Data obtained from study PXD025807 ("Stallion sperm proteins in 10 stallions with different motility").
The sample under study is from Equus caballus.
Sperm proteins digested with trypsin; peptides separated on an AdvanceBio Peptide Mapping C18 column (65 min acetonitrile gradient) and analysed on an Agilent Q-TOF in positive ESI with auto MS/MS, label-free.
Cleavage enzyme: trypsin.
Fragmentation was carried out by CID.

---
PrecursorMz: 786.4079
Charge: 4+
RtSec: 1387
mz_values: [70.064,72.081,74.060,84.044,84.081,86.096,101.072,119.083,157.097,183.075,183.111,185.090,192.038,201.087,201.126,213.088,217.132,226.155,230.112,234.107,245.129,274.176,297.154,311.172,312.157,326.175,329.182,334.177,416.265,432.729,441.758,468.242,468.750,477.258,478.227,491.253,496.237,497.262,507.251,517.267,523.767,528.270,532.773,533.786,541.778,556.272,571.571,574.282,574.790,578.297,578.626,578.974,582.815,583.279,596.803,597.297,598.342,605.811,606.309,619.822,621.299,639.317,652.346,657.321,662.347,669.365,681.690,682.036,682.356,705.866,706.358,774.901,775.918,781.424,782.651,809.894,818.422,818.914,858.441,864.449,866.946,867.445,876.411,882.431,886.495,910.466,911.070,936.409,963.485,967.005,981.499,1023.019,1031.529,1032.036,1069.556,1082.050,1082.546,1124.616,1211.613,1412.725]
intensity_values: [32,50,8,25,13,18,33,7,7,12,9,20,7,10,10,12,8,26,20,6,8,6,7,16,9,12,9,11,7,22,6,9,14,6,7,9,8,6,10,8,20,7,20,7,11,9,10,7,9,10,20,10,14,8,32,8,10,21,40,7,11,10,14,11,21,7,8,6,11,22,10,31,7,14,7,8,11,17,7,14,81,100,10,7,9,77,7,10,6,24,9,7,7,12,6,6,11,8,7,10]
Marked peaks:
y5 507.251
y8 864.449
y8(2+) 432.729
y15(2+) 774.901
y16(2+) 818.422
y17(2+) 866.946
y17(3+) 578.297
y18(2+) 910.466
y19(2+) 967.005
b2 201.087
b8 882.431
b9 981.499
b9(2+) 491.253
b10 1082.546
b10(2+) 541.778
b11(2+) 605.811
b12(2+) 662.347
b13(2+) 705.866
b27(2+) 1412.725
y5-18(2+) 245.129
y16-17(2+) 809.894
y17-17(2+) 858.441
b2-18 183.075
b6-18 652.346
b9-18 963.485
b10-18(2+) 532.773
b11-18(2+) 596.803
b11-17(2+) 597.297
internal SP-28 157.097
internal SP 185.090
internal PD 213.088
internal PK 226.155
internal TQ 230.112
internal VTQ-18 311.172
internal PDV 312.157
internal VTQ 329.182
internal PSPDV 496.237
internal PFPDV 556.272
internal PFPDVT 657.321
internal PKPFPD 682.356
imm P 70.064
imm V 72.081
imm T 74.060
imm E-18 84.044
imm K-17 84.081
imm L/I 86.096
imm Q 101.072
y17(2+) iso1 867.445
Ranking:
#1 EAPKPFPDVTQLSPSPDVTSGKPFLTSSGR, probability 90%
Mods: none | Molecular formula: C140H220N36O46 | Calculated monoisotopic mass: 3141.5982 Da | Share of listed intensity explained: 66% | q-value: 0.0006 | Neutral mass: 3141.602 Da